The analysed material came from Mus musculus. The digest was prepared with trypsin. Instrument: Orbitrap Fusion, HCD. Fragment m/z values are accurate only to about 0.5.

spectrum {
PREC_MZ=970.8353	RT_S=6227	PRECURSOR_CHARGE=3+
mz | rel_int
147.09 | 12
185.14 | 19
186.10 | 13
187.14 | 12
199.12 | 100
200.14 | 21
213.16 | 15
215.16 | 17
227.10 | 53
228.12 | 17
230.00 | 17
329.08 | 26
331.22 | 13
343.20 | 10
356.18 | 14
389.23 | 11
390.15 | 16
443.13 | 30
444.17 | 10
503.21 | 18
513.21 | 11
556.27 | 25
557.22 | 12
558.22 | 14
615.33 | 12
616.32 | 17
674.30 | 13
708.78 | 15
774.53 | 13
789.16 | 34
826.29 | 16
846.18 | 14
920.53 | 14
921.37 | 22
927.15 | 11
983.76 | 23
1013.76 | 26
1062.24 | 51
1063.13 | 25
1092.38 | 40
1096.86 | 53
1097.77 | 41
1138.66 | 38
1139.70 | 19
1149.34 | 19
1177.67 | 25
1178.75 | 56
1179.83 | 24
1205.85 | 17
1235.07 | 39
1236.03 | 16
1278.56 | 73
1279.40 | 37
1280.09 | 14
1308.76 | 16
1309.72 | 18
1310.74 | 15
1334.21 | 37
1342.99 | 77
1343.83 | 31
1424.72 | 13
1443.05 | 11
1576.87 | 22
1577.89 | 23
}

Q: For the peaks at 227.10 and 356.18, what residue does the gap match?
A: Between the peaks lies a gap of 129.08, matching glutamate (E), for which the residue mass is 129.04.

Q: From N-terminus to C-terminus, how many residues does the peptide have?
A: A total of 27 residues.

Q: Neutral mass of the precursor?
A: Neutral mass = 3 × (m/z − 1.00728) = 2909.484 Da.

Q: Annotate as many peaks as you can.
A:
y1	147.09
y3	331.22
y5	558.22
y8	920.53
y10	1138.66
y12	1308.76
y15^2	826.29
y20^2	1092.38
y23^2	1235.07
y24^2	1278.56
y25^2	1342.99
b2	227.10
b3	356.18
b4	443.13
b6	615.33
b18-H2O^2	921.37
a2	199.12
y10 iso1	1139.70

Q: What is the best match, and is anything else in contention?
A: LLESGDLSMNSIKVDGISMSFQNLLAK (99%)

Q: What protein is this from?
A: AP-3 complex subunit delta-1 (Ap3d1, O54774), residues 1107 to 1133.